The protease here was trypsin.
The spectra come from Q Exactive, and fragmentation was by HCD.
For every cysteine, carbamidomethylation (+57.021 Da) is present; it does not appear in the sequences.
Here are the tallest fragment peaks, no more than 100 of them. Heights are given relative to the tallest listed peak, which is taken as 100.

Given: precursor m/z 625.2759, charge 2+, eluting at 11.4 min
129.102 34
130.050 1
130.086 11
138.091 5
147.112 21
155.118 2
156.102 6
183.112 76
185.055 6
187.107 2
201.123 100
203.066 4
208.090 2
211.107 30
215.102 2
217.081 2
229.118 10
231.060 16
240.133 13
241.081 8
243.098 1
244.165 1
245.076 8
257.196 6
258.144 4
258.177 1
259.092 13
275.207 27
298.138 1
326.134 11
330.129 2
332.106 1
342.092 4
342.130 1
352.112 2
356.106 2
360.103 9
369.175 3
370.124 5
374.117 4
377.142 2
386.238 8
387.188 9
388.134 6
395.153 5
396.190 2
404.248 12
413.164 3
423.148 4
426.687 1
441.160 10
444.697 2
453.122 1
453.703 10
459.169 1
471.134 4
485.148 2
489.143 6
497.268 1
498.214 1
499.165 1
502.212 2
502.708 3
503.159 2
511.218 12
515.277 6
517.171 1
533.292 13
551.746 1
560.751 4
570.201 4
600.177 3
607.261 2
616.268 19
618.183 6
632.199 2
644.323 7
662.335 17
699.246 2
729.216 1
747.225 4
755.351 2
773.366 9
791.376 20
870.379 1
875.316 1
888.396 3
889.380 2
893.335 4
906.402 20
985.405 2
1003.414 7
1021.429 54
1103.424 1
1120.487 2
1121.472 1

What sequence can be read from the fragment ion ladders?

A precursor at m/z 625.2759 with charge 2+ means a neutral mass of 1248.537 Da.

From the C-terminus, the y series, with water plus one proton (19.018) as its origin:
y1 147.112: +128.094 = K
y2 275.207: +128.095 = K
y3 404.248: +129.041 = E
y4 533.292: +129.044 = E
y5 662.335: +129.043 = E
y6 791.376: +129.041 = E
y7 906.402: +115.026 = D
y8 1021.429: +115.027 = D
y9 1120.487: +99.058 = V
From the last y ion up to MH+: 129.06 = E

b series, reading in from the N-terminus, initial value a proton (1.007):
b2 229.118: +228.111 = a gap that may be D + L/I, or E + V, or M + P (this step gives no order)
b4 459.169: +230.051 = perhaps D + D
b(n) 1103.424: +644.255 = an unread stretch
From the end of the b ladder to the whole peptide (MH+, less water): 128.11 = K

The peptide in the match is EVDDEEEEKK, at 1248.536 Da by calculation.

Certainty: 0.99
Peaks accounted for:
y1 +K 147.112
y2 +K 275.207
y3 +E 404.248
y4 +E 533.292
y5 +E 662.335
y6 +E 791.376
y6(2+) 396.190
y7 +D 906.402
y7(2+) 453.703
y8 +D 1021.429
y8(2+) 511.218
y9 +V 1120.487
y9(2+) 560.751
b2 +EV 229.118
b4 +DD 459.169
b9 1103.424
y1-H2O 129.102
y1-NH3 130.086
y2-H2O 257.196
y3-H2O 386.238
y4-H2O 515.277
y5-H2O 644.323
y6-H2O 773.366
y6-H2O(2+) 387.188
y7-H2O 888.396
y7-NH3 889.380
y7-H2O(2+) 444.697
y8-H2O 1003.414
y8-H2O(2+) 502.212
y8-NH3(2+) 502.708
y9-H2O(2+) 551.746
b2-H2O 211.107
b3-H2O 326.134
b4-H2O 441.160
b5-H2O 570.201
b6-H2O 699.246
a2 201.123
p-H2O(2+) 616.268
int. VD-CO 187.107
int. DD-CO 203.066
int. VD 215.102
int. DE-CO 217.081
int. DD 231.060
int. EK-H2O 240.133
int. EE-H2O 241.081
int. DE 245.076
int. EK 258.144
int. EE 259.092
int. VDD 330.129
int. DDE-H2O 342.092
int. DEE-H2O 356.106
int. DDE 360.103
int. EEE-H2O 370.124
int. DEE 374.117
int. EEE 388.134
int. DDEE 489.143
int. DEEE 503.159